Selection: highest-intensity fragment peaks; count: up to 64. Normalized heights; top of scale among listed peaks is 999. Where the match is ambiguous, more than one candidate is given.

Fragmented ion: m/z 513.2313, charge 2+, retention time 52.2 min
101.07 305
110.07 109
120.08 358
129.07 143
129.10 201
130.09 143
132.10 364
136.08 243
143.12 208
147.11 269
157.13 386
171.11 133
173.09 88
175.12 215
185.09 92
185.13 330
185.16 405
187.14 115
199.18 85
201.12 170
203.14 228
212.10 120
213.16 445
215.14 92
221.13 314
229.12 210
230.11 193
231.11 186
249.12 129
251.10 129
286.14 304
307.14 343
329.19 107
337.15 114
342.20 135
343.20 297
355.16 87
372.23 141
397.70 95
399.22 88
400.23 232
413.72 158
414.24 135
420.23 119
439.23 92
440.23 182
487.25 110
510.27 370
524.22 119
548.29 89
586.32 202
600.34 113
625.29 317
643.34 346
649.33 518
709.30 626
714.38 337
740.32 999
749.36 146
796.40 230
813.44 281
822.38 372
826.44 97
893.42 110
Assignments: 136.08: Y immonium, 175.12: y(1), 286.14: b(3), 439.23: y(3), 510.27: y(4), 625.29: y(5), 740.32: y(6)
Suggested sequence: DGIDDATYR (prob. 0.99)
Mods: none
Precursor mass error: +1.8 ppm
Bonds covered: 5 of 8
Precursor neutral mass: 1024.448 Da

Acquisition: The peptides result from digestion with trypsin. Fragmented using HCD.